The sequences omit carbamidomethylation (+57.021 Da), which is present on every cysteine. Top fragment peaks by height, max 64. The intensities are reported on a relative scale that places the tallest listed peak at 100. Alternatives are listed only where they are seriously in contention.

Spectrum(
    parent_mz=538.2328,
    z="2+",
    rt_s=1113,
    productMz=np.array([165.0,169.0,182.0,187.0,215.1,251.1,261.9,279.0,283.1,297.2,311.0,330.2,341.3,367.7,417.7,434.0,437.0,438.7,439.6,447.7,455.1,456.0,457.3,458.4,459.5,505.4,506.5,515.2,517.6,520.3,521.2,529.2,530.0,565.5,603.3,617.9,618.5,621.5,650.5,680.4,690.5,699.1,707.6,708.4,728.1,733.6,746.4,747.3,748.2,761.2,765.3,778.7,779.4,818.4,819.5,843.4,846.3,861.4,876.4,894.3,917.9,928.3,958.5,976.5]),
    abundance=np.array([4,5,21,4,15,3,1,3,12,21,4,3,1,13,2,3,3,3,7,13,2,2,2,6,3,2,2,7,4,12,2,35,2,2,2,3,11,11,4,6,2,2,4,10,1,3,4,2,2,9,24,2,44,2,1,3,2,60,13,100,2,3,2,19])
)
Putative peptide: VDDKYSADY, very high, 99%
Modifications: none
Formula: C47H66N10O19
Theoretical neutral mass: 1074.4506 Da
Explained intensity: 69%
Backbone bonds with an ion: 8 of 8
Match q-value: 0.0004
Cleavage: one end was not made by the enzyme
Stretches of unproven order: none
Peak identities: y1 (182.0), a2 (187.0), b2 (215.1), y2 (297.2), b3 (330.2), b4 (458.4), prec-H2O²⁺ (529.2), y5 (618.5), b5 (621.5), a6 (680.4), b6 (708.4), y6 (746.4), y6+i (747.3), b7-H2O (761.2), b7 (779.4), y7-H2O (843.4), y7 (861.4), b8-H2O (876.4), b8 (894.3), y8 (976.5)

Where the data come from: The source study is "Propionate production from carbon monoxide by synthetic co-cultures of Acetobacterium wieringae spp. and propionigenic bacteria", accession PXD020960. The study's record names Acetobacterium wieringae and Anaerotignum neopropionicum DSM 3847. Conditions of this sample: strain: Acetobacterium wieringae strain JM + Anaerotignum neopropionicum DSM 3847; material: cell pellet; treatment: carbon monoxide with 20 mM acetate; medium: basal medium with 1 mM formate, 0.1 g/L yeast extract, 20 mM acetate, CO/N2/CO2 (50:30:20) headspace; time: day 15; extract: SDS lysate, in-gel trypsin digest; fraction: gel slice 3. Digestion of the proteins employed trypsin. How were the spectra acquired? On LTQ Orbitrap, using CID. Expect fragment mass errors of up to 0.5 m/z.